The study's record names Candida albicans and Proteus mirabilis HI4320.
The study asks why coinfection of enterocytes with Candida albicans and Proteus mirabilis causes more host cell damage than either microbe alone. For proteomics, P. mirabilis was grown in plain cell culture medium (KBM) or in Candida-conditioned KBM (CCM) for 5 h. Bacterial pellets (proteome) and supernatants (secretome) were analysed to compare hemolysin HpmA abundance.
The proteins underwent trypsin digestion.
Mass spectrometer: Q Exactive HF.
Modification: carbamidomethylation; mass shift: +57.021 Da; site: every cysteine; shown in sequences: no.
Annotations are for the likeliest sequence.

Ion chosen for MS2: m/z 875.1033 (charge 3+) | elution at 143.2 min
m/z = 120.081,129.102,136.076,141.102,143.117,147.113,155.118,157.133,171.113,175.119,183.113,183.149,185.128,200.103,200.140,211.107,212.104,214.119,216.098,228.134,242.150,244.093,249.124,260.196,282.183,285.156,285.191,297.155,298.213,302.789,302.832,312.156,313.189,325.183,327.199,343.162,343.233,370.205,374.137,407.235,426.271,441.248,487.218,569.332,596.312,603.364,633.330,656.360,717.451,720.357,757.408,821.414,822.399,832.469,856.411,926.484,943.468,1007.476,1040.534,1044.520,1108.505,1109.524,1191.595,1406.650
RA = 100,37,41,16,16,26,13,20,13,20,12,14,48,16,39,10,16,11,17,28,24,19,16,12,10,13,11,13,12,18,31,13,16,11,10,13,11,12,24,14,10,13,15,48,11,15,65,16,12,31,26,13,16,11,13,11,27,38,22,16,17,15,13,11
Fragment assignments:
120.08 immonium F
129.10 y1-H2O+
147.11 y1+
157.13 a2+
185.13 b2+
216.10 internal-SGA
242.15 internal-ALG
260.20 y2+
298.21 b3+
313.19 internal-ALGA
343.23 y3-CH4SO+
374.14 internal-PEM(+15.99)
407.24 y3+
426.27 b5+
487.22 internal-PEM(+15.99)L
569.33 y5-CH4SO+
633.33 y5+
656.36 y6-CH4SO+
720.36 y6+
757.41 y7-CH4SO+
821.41 y7+
926.48 b10+
943.47 y9-CH4SO+
1007.48 y9+
1040.53 b11+
1044.52 y10-CH4SO+
1108.51 y10+
1191.60 y11-CH4SO+
Interpretation: IALGAQDTGVNLSGAFTGETSPEM(+15.99)LK (confidence 0.99)
Theoretical neutral mass: 2622.2847 Da | Error: +1.3 ppm | Intensity explained: 56% | Cleavages seen: 13 of 25